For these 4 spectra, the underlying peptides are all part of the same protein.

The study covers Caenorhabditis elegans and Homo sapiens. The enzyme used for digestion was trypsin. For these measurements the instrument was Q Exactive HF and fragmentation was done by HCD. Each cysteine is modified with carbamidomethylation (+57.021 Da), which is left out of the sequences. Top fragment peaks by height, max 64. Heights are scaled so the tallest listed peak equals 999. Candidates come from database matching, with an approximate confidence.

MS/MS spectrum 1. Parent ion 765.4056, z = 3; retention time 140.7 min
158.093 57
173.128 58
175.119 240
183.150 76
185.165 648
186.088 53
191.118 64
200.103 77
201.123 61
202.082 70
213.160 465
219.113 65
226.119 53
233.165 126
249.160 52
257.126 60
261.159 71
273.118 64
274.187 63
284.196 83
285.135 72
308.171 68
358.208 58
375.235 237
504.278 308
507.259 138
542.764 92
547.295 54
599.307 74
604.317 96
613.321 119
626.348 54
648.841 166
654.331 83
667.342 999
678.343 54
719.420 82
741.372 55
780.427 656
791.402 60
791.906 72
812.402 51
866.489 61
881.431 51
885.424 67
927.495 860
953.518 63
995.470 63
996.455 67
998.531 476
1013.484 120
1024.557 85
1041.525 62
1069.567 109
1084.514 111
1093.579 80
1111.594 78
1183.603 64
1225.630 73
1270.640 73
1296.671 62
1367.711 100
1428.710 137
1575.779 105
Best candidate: VLAQGIHFSASNAAFLYETVR
Estimated probability: 0.99
Identified fragments: {"667.342": "y5", "927.495": "y7", "780.427": "y6", "185.165": "a2", "998.531": "y8", "213.160": "b2", "504.278": "y4", "175.119": "y1", "375.235": "y3", "648.841": "b13(2+)", "1428.710": "y13", "233.165": "internal FL-CO", "613.321": "b12(2+)", "1069.567": "y9", "1575.779": "y14", "1367.711": "b14", "604.317": "b12-H2O(2+)", "1024.557": "b10", "284.196": "b3", "719.420": "b7", "1093.579": "b11-H2O", "1111.594": "b11", "200.103": "internal AQ", "1225.630": "b12", "1270.640": "y11", "285.135": "internal HF", "261.159": "internal FL", "202.082": "internal SN", "308.171": "internal GIH", "219.113": "internal AF", "191.118": "internal AF-CO", "1183.603": "y10", "273.118": "internal ASN", "953.518": "b9", "274.187": "y2", "1296.671": "b13", "1041.525": "y19(2+)", "866.489": "b8", "201.123": "internal TV", "257.126": "internal AQG", "173.128": "internal TV-CO", "358.208": "y3-NH3", "158.093": "y1-NH3", "547.295": "b11-H2O(2+)", "186.088": "internal QG"}

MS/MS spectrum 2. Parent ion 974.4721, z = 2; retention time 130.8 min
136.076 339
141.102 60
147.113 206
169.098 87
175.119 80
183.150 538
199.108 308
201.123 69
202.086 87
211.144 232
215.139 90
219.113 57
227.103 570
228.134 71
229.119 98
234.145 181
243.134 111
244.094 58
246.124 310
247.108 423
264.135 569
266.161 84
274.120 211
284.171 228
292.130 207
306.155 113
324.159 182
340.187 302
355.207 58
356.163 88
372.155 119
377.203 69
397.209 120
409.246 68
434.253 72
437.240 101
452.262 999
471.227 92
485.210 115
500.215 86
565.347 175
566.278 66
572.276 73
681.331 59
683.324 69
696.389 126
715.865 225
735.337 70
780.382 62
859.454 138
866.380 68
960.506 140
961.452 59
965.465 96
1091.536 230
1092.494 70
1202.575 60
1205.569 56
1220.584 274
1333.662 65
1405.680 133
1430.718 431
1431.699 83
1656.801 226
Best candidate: QYPEPIEMTYMLPAHK
Estimated probability: 0.99
Identified fragments: {"452.262": "y4", "227.103": "internal PE", "264.135": "a2", "183.150": "internal PI-CO", "1430.718": "y12", "136.076": "Y immonium", "199.108": "internal PE-CO", "340.187": "internal EPI", "1220.584": "y10", "211.144": "internal PI", "1091.536": "y9", "284.171": "y2", "1656.801": "y14", "715.865": "y12(2+)", "274.120": "b2-H2O", "292.130": "b2", "147.113": "y1", "565.347": "y5", "960.506": "y8", "859.454": "y7", "696.389": "y6", "372.155": "b3-NH3", "306.155": "internal PAH", "243.134": "internal IE", "437.240": "internal PEPI", "965.465": "p-H2O(2+)", "471.227": "internal PIEM", "215.139": "internal IE-CO", "169.098": "internal PA", "500.215": "b4-H2O", "266.161": "y2-H2O", "572.276": "internal PIEMT", "434.253": "y4-H2O", "735.337": "internal PIEMTY", "1333.662": "y11", "780.382": "y13(2+)", "141.102": "internal PA-CO", "1202.575": "y10-H2O", "355.207": "y3"}

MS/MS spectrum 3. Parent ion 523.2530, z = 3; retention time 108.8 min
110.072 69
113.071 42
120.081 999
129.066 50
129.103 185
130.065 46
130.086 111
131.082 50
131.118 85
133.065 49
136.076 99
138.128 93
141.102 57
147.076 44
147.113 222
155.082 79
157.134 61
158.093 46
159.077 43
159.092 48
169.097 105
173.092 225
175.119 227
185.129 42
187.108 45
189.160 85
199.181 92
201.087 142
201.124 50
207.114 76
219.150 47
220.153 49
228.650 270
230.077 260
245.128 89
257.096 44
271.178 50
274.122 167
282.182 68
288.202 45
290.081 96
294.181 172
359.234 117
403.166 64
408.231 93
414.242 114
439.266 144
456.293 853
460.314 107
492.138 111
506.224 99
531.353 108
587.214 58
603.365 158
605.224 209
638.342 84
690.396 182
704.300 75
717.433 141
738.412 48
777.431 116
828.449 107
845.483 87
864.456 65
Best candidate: LCESDVSSSFPALR
Estimated probability: 0.99
Identified fragments: {"120.081": "F immonium", "456.293": "y4", "228.650": "y4(2+)", "175.119": "y1", "605.224": "b5", "690.396": "y6", "274.122": "b2", "603.365": "y5", "439.266": "y4-NH3", "359.234": "y3", "777.431": "y7", "492.138": "internal CESD", "169.097": "internal PA", "290.081": "internal CE", "245.128": "internal FP", "704.300": "b6", "282.182": "internal PAL", "864.456": "y8", "403.166": "b3", "157.134": "internal AL-CO", "587.214": "b5-H2O", "141.102": "internal PA-CO", "271.178": "y2-NH3", "158.093": "y1-NH3", "187.108": "internal VS", "288.202": "y2", "185.129": "internal AL"}

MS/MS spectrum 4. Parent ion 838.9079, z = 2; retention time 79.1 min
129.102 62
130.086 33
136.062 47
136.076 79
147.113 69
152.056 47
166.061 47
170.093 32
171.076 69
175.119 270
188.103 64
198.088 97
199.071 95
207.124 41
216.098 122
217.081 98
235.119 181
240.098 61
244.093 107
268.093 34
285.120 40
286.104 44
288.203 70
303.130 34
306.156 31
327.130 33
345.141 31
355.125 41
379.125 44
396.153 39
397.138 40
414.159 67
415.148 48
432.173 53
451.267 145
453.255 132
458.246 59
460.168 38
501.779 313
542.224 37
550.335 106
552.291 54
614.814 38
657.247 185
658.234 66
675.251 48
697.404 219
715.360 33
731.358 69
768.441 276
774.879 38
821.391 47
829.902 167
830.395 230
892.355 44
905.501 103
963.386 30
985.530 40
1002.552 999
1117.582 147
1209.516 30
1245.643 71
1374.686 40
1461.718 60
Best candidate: QSSEQDPHAFVYIR
Estimated probability: 0.99
Identified fragments: {"1002.552": "y8", "501.779": "y8(2+)", "768.441": "y6", "175.119": "y1", "830.395": "p-NH3(2+)", "697.404": "y5", "657.247": "b6-H2O", "235.119": "internal PH", "829.902": "p-H2O(2+)", "1117.582": "y9", "451.267": "y3", "453.255": "y7(2+)", "216.098": "b2", "244.093": "internal QD", "550.335": "y4", "905.501": "y7", "217.081": "internal SE", "198.088": "b2-H2O", "199.071": "b2-NH3", "136.076": "Y immonium", "1245.643": "y10", "288.203": "y2", "731.358": "y12(2+)", "414.159": "b4-H2O", "658.234": "b6-NH3", "188.103": "a2", "1461.718": "y12", "552.291": "internal PHAFV", "432.173": "b4", "415.148": "b4-NH3", "286.104": "b3-NH3", "207.124": "internal PH-CO", "985.530": "y8-NH3", "1374.686": "y11", "285.120": "b3-H2O", "774.879": "y13(2+)", "614.814": "y10-NH3(2+)", "460.168": "internal SEQD", "542.224": "b5-H2O", "303.130": "b3", "327.130": "internal SEQ-H2O", "715.360": "internal PHAFVY", "306.156": "internal PHA", "345.141": "internal SEQ", "1209.516": "b11-NH3", "963.386": "b9-NH3"}

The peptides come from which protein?
Vitellogenin-6 (vit-6, P18948, Caenorhabditis elegans).